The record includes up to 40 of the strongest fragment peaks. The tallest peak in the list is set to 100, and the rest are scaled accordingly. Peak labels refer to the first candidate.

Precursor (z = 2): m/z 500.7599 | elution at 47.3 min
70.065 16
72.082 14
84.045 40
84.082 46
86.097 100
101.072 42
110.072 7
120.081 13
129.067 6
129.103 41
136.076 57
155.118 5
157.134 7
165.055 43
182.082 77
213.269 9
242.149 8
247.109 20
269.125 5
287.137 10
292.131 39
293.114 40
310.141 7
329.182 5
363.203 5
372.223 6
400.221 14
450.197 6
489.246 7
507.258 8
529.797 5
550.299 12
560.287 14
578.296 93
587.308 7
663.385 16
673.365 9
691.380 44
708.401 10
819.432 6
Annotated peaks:
- 182.082: y1 +Y
- 310.141: y2 +Q
- 363.203: b3 +KYA
- 507.258: b5 +GS
- 578.296: b6 +A
- 691.380: b7 +L
- 819.432: b8 +Q
- 292.131: y2-H2O
- 293.114: y2-NH3
- 489.246: b5-H2O
- 560.287: b6-H2O
- 673.365: b7-H2O
- 550.299: a6
- 663.385: a7
- 129.067: int(AG)
- 242.149: int(LQ)
- 287.137: int(AGSA)
- 329.182: int(GSAL)
- 400.221: int(SALQ)
- 84.045: imm(Q-NH3)
- 84.082: imm(K-NH3)
- 86.097: imm(L/I)
- 101.072: imm(Q)
- 136.076: imm(Y)
Best hit: KYAGSALQY
Certainty: confident
Modified residues: none; Elemental formula: C46H69N11O14; Theoretical neutral mass: 999.5025 Da; Precursor error: +2.7 ppm; Intensity explained: 77%; Cleavages seen: 5 of 8; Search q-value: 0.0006; Protein match: Vacuolar protein sorting-associated protein VTA1 homolog (VTA1, Q9NP79); Protein positions: 277-285; Taxon: Homo sapiens; Observed mass: 999.505 Da

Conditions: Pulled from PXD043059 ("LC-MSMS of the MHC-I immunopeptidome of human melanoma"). Sample from Homo sapiens. Sample details: extract: MHC class I immunoprecipitated peptides. A protease was not used on the sample before the peptides were measured. The instrument was orbitrap.